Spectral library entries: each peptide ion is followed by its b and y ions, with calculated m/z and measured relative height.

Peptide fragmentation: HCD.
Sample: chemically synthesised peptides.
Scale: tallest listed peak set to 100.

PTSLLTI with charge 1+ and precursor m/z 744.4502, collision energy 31
[199.11, 25] (b2); [286.14, 51] (b3); [399.22, 100] (b4); [512.31, 31] (b5); [613.36, 17] (b6)

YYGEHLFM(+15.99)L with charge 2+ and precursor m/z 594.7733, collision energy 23
[132.10, 9] (y1); [279.14, 28] (y2); [327.13, 28] (b2); [384.16, 3] (b3); [426.21, 9] (y3); [455.71, 6] (b7^2);
[513.24, 4] (y8^2); [529.23, 63] (b8^2); [539.29, 2] (y4); [650.26, 5] (b5); [676.35, 5] (y5); [763.34, 12] (b6);
[805.39, 2] (y6); [862.41, 100] (y7); [910.41, 37] (b7); [1025.48, 24] (y8); [1057.44, 24] (b8)

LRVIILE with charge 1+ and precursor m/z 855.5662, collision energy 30
[270.19, 36] (b2); [369.26, 29] (b3); [482.34, 33] (b4); [595.43, 53] (b5); [708.51, 100] (b6)

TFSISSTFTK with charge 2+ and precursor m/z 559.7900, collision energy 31
[147.11, 3] (y1); [248.16, 5] (y2); [249.12, 29] (b2); [336.16, 8] (b3); [395.23, 7] (y3); [496.28, 4] (y4);
[583.31, 10] (y5); [670.34, 41] (y6); [783.42, 18] (y7); [870.46, 100] (y8); [1017.53, 3] (y9)

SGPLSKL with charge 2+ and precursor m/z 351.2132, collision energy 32
[132.10, 24] (y1); [145.06, 38] (b2); [242.11, 10] (b3); [260.20, 52] (y2); [279.19, 100] (y5^2); [307.70, 5] (y6^2);
[347.23, 83] (y3); [460.31, 78] (y4); [557.37, 20] (y5); [614.39, 4] (y6)

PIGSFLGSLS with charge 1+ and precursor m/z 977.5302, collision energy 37
[211.14, 90] (b2); [219.13, 6] (y2); [268.17, 100] (b3); [355.20, 95] (b4); [363.19, 1] (y4); [476.27, 2] (y5);
[502.27, 36] (b5); [615.35, 9] (b6); [672.37, 3] (b7); [759.40, 3] (b8)

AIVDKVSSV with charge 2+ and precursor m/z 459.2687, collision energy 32
[118.09, 10] (y1); [185.13, 61] (b2); [205.12, 11] (y2); [284.20, 2] (b3); [292.15, 3] (y3); [367.21, 3] (y7^2);
[391.22, 4] (y4); [399.22, 3] (b4); [519.31, 18] (y5); [626.39, 3] (b6); [634.34, 54] (y6); [713.42, 2] (b7);
[733.41, 100] (y7); [800.45, 2] (b8); [846.49, 1] (y8)

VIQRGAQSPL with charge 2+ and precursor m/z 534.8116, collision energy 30
[132.10, 2] (y1); [213.16, 7] (b2); [229.15, 100] (y2); [316.19, 19] (y3); [377.22, 1] (b7^2); [420.74, 6] (b8^2);
[469.26, 4] (b9^2); [497.32, 3] (b4); [625.38, 6] (b6); [728.40, 4] (y7); [753.44, 29] (b7); [840.47, 71] (b8);
[856.46, 20] (y8); [969.55, 1] (y9)

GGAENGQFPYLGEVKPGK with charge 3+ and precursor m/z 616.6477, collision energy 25
[115.05, 3] (b2); [147.11, 4] (y1); [186.09, 41] (b3); [204.13, 2] (y2); [264.68, 2] (y5^2); [301.19, 34] (y3);
[315.13, 29] (b4); [329.20, 1] (y6^2); [357.71, 13] (y7^2); [414.25, 17] (y8^2); [429.17, 12] (b5); [429.28, 10] (y4);
[486.19, 5] (b6); [495.78, 5] (y9^2); [528.35, 14] (y5); [544.31, 88] (y10^2); [614.25, 7] (b7); [617.85, 100] (y11^2);
[657.39, 9] (y6); [681.87, 15] (y12^2); [710.39, 84] (y13^2); [714.41, 86] (y7); [761.32, 15] (b8); [767.41, 97] (y14^2);
[822.90, 8] (b16^2); [827.50, 26] (y8); [831.93, 30] (y15^2); [851.42, 2] (b17^2); [858.37, 5] (b9); [867.45, 6] (y16^2);
[990.56, 7] (y9); [1021.44, 20] (b10); [1087.61, 37] (y10); [1234.68, 7] (y11)

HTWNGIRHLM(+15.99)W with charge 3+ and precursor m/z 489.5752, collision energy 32
[205.10, 47] (y1); [239.11, 37] (b2); [270.12, 6] (b4^2); [352.13, 16] (y2); [433.23, 14] (b7^2); [501.75, 100] (b8^2);
[521.77, 2] (y8^2); [539.24, 2] (b4); [558.30, 42] (b9^2); [614.81, 6] (y9^2); [631.81, 23] (b10^2); [665.33, 5] (y10^2);
[709.34, 3] (b6); [758.38, 6] (y5); [865.44, 14] (b7); [928.48, 3] (y7); [1002.50, 6] (b8); [1042.53, 4] (y8)

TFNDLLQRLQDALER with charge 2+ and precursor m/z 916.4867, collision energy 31
[175.12, 40] (y1); [488.28, 100] (y4); [677.89, 80] (y11^2); [1344.69, 50] (b11)

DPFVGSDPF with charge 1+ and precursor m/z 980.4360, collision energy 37
[166.09, 2] (y1); [213.09, 71] (b2); [263.14, 70] (y2); [360.16, 100] (b3); [378.17, 5] (y3); [459.22, 8] (b4);
[516.25, 5] (b5); [603.28, 3] (b6); [621.29, 1] (y6)

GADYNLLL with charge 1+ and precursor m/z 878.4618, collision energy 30
[129.07, 11] (b2); [244.09, 75] (b3); [245.19, 18] (y2); [407.16, 16] (b4); [521.20, 44] (b5); [634.28, 100] (b6);
[747.37, 30] (b7)

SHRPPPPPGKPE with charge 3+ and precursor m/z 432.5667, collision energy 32
[225.10, 9] (b2); [239.63, 26] (b4^2); [245.11, 35] (y2); [288.16, 100] (b5^2); [312.67, 4] (y6^2); [336.68, 76] (b6^2);
[361.20, 3] (y7^2); [373.21, 4] (y3); [385.21, 7] (b7^2); [409.72, 2] (y8^2); [430.23, 3] (y4); [458.25, 1] (y9^2);
[478.25, 16] (b4); [527.28, 40] (y5); [536.30, 3] (y10^2); [575.30, 3] (b5); [624.34, 53] (y6); [672.36, 2] (b6);
[721.39, 7] (y7)